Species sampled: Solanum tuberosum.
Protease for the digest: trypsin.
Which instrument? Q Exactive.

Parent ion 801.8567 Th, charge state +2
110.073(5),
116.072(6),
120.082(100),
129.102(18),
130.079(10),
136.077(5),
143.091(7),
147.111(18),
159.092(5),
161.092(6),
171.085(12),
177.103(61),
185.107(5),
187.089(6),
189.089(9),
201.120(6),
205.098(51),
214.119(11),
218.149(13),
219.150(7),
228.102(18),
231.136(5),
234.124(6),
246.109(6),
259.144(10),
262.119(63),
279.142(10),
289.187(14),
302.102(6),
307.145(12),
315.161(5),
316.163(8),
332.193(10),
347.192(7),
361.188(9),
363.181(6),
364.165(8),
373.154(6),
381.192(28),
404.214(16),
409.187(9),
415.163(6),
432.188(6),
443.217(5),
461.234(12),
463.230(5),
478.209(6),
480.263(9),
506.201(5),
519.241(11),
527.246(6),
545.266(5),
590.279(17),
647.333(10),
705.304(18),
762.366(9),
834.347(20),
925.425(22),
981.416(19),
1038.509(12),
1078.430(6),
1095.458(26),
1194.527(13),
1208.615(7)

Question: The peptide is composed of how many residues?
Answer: The peptide is 15 residues long.

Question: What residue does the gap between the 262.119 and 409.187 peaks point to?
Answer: A residue mass of 147.068, that of phenylalanine (F), matches the observed gap of 147.068.

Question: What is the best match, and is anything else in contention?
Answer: {"GFGFVNFEDADDAAK": "99%"}

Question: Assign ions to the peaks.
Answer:
m/z 147.111: y1
m/z 218.149: y2
m/z 289.187: y3
m/z 404.214: y4
m/z 519.241: y5
m/z 590.279: y6
m/z 705.304: y7
m/z 834.347: y8
m/z 981.416: y9
m/z 1095.458: y10
m/z 1194.527: y11
m/z 205.098: b2
m/z 262.119: b3
m/z 409.187: b4
m/z 129.102: y1-H2O
m/z 1078.430: y10-NH3
m/z 187.089: b2-H2O
m/z 177.103: a2
m/z 234.124: a3
m/z 381.192: a4
m/z 214.119: internal VN
m/z 361.188: internal FVN
m/z 120.082: imm(F)
Likely also present: STGFGLIYDSVENAK [z=2] - b2 189.089, b3 246.109, y3 332.193, y4 461.234, y6 647.333, y7 762.366, y8 925.425, y9 1038.509, y11 1208.615